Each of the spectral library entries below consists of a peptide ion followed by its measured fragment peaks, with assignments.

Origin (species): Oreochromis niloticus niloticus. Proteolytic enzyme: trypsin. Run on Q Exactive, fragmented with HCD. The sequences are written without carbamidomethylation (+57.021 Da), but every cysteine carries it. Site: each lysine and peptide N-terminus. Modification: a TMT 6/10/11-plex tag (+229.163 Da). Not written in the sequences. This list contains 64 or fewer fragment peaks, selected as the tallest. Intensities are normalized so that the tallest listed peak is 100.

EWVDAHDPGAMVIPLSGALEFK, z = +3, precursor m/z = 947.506
{"mz": 541.758, "int": 100} = b(7)++
{"mz": 654.314, "int": 97} = b(10)++
{"mz": 230.170, "int": 69} = intact tag
{"mz": 1190.697, "int": 68} = y(9)
{"mz": 376.275, "int": 61} = y(1)
{"mz": 719.834, "int": 53} = b(11)++
{"mz": 110.071, "int": 51} = Imm-H
{"mz": 1082.509, "int": 44} = b(7)
{"mz": 759.387, "int": 43} = b(4)
{"mz": 618.796, "int": 40} = b(9)++
{"mz": 523.344, "int": 32} = y(2)
{"mz": 226.118, "int": 32} = internal-PGA
{"mz": 652.387, "int": 26} = y(3)
{"mz": 248.180, "int": 26}
{"mz": 830.425, "int": 26} = b(5)
{"mz": 640.316, "int": 21}
{"mz": 769.369, "int": 21} = b(12)++
{"mz": 357.158, "int": 21} = internal-PGAM
{"mz": 183.149, "int": 21} = internal-IP-CO
{"mz": 980.560, "int": 19} = y(7)
{"mz": 120.081, "int": 18} = Imm-F
{"mz": 658.397, "int": 15}
{"mz": 359.213, "int": 15} = b(1)
{"mz": 893.526, "int": 14} = y(6)
{"mz": 211.144, "int": 14} = internal-IP
{"mz": 765.468, "int": 14} = y(4)
{"mz": 685.481, "int": 13}
{"mz": 484.246, "int": 13} = b(6)++
{"mz": 456.228, "int": 13} = internal-PGAMV
{"mz": 155.081, "int": 13} = internal-PG
{"mz": 967.481, "int": 12} = b(6)
{"mz": 345.197, "int": 12}
{"mz": 489.360, "int": 12}
{"mz": 136.076, "int": 11}
{"mz": 175.119, "int": 11}
{"mz": 138.055, "int": 10}
{"mz": 706.336, "int": 10}
{"mz": 428.233, "int": 10}
{"mz": 557.350, "int": 10}
{"mz": 444.266, "int": 10}
{"mz": 705.836, "int": 10}
{"mz": 253.093, "int": 10} = internal-HD
{"mz": 1303.783, "int": 10} = y(10)
{"mz": 755.371, "int": 9}
{"mz": 644.361, "int": 9} = b(3)
{"mz": 814.522, "int": 9}
{"mz": 159.092, "int": 9} = Imm-W
{"mz": 324.131, "int": 8} = internal-DAH
{"mz": 981.550, "int": 8}
{"mz": 1093.644, "int": 7} = y(8)
{"mz": 545.291, "int": 7} = b(2)
{"mz": 329.164, "int": 7}
{"mz": 281.161, "int": 7}
{"mz": 398.239, "int": 7}
{"mz": 590.285, "int": 7} = b(8)++
{"mz": 198.124, "int": 6}
{"mz": 939.477, "int": 6}
{"mz": 505.766, "int": 6}
{"mz": 426.234, "int": 6} = internal-PLSGA
{"mz": 470.247, "int": 6}
{"mz": 541.256, "int": 6}
{"mz": 559.293, "int": 6}
{"mz": 298.176, "int": 6} = internal-PLS
{"mz": 115.087, "int": 6}
Probability correct: 0.99

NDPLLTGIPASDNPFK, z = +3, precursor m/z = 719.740
{"mz": 230.170, "int": 100} = intact tag
{"mz": 376.275, "int": 69} = y(1)
{"mz": 620.397, "int": 66} = y(3)
{"mz": 459.240, "int": 58} = b(2)
{"mz": 669.377, "int": 55} = b(4)
{"mz": 940.529, "int": 45} = b(7)
{"mz": 721.417, "int": 37}
{"mz": 248.180, "int": 32}
{"mz": 110.071, "int": 32}
{"mz": 120.081, "int": 32} = Imm-F
{"mz": 1104.586, "int": 29} = y(8)
{"mz": 329.238, "int": 27}
{"mz": 136.076, "int": 23}
{"mz": 169.097, "int": 22} = internal-PA
{"mz": 523.344, "int": 21} = y(2)
{"mz": 141.102, "int": 20} = internal-PA-CO
{"mz": 371.156, "int": 19} = internal-PASD
{"mz": 734.440, "int": 19} = y(4)
{"mz": 301.243, "int": 18}
{"mz": 782.461, "int": 16} = b(5)
{"mz": 556.292, "int": 16} = b(3)
{"mz": 1053.613, "int": 15} = b(8)
{"mz": 433.253, "int": 13}
{"mz": 576.392, "int": 12}
{"mz": 310.702, "int": 12} = y(3)++
{"mz": 641.382, "int": 11} = a(4)
{"mz": 197.128, "int": 11}
{"mz": 433.297, "int": 11}
{"mz": 256.129, "int": 10} = internal-PAS
{"mz": 159.091, "int": 10}
{"mz": 586.354, "int": 10}
{"mz": 1109.654, "int": 10}
{"mz": 922.517, "int": 9} = b(7)-H2O
{"mz": 883.508, "int": 8} = b(6)
{"mz": 552.797, "int": 8} = y(8)++
{"mz": 936.496, "int": 8} = y(6)
{"mz": 475.344, "int": 8}
{"mz": 175.119, "int": 7}
{"mz": 749.420, "int": 7}
{"mz": 101.071, "int": 7}
{"mz": 515.318, "int": 7}
{"mz": 350.696, "int": 7}
{"mz": 344.213, "int": 7} = b(1)
{"mz": 173.149, "int": 7}
{"mz": 754.465, "int": 7} = a(5)
{"mz": 1025.622, "int": 7} = a(8)
{"mz": 1283.774, "int": 7}
{"mz": 167.081, "int": 6}
{"mz": 468.172, "int": 6}
{"mz": 1282.769, "int": 6}
{"mz": 353.145, "int": 6}
{"mz": 143.118, "int": 6}
{"mz": 862.505, "int": 6}
{"mz": 485.199, "int": 6} = internal-PASDN
{"mz": 689.476, "int": 6}
{"mz": 1281.765, "int": 6}
{"mz": 849.467, "int": 6} = y(5)
{"mz": 1280.768, "int": 5}
{"mz": 159.076, "int": 5} = internal-TG
{"mz": 343.254, "int": 5}
{"mz": 335.192, "int": 5}
{"mz": 278.650, "int": 5}
{"mz": 852.542, "int": 5}
{"mz": 188.159, "int": 5}
Probability correct: 0.99